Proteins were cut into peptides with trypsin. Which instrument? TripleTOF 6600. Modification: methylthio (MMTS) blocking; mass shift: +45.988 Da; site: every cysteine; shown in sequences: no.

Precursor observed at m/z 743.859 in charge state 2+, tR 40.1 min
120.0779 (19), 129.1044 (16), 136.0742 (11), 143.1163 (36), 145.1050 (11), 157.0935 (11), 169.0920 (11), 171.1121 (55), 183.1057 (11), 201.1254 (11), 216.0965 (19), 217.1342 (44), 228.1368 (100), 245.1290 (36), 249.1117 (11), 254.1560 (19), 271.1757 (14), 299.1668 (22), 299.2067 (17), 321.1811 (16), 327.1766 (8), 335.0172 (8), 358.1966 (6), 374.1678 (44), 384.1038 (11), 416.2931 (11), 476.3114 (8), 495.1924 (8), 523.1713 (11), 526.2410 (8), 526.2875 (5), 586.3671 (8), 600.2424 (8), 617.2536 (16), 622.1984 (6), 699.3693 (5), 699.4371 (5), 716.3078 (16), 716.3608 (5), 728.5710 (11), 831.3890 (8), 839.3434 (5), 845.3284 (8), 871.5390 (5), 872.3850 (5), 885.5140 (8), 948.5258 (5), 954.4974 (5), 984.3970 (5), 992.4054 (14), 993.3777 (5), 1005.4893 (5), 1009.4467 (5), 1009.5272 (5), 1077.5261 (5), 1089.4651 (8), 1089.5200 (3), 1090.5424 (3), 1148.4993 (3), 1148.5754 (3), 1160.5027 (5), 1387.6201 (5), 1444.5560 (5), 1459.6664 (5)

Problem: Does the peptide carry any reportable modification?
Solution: No, nothing to report.

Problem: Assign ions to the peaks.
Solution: y3 +SSK 321.1811 | y5 +CF 617.2536 | y6 +V 716.3078 | y7 +E 845.3284 | y8 +F 992.4054 | y9 +P 1089.4651 | y10 +A 1160.5027 | y13 +AGV 1387.6201 | b2 +VA 171.1121 | b3 +G 228.1368 | y1-H2O 129.1044 | b11-H2O 1148.4993 | a2 143.1163 | int(AGVA) 299.1668 | int(PFE) 374.1678 | int(CFS) 384.1038 | imm(F) 120.0779

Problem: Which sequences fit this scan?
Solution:
  VAGVAPFEVCFSSK (99%)

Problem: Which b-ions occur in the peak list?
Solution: b2 and b3.

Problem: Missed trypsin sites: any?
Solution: Zero missed sites.

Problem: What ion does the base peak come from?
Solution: The peak at m/z 228.1368 belongs to b3, i.e. the first 3 residues (VAG), charge 1+.

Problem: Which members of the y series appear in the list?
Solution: y3, y5, y6, y7, y8, y9, y10 and y13.